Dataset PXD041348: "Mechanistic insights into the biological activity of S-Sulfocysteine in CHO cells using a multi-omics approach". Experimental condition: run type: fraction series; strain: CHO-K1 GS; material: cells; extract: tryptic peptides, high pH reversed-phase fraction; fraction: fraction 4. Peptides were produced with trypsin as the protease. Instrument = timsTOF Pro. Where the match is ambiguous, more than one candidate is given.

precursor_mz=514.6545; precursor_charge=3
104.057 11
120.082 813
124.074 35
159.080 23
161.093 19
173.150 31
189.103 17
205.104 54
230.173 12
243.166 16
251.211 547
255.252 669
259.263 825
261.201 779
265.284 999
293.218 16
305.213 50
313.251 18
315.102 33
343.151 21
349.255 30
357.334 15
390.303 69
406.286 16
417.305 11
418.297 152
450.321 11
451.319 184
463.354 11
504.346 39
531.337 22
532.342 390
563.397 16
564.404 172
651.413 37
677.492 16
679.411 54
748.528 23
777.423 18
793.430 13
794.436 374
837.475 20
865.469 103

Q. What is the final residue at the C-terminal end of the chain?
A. Lysine (K)

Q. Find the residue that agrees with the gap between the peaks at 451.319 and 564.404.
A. For a gap of 113.085, the match is leucine or isoleucine (L/I), with residue mass 113.084.

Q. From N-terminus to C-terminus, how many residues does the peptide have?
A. Residues: 8.

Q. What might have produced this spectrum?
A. [+304.2071]-INFDALLK[+304.2071]
ID confidence: very high, 99%

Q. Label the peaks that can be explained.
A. 451.319 [y1] | 564.404 [y2] | 677.492 [y3] | 748.528 [y4] | 418.297 [b1] | 532.342 [b2] | 679.411 [b3] | 794.436 [b4] | 865.469 [b5] | 390.303 [a1] | 504.346 [a2] | 651.413 [a3] | 837.475 [a5] | 120.082 [imm(F)] | 305.213 [cleaved tag]

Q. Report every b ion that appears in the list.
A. b1, b2, b3, b4 and b5.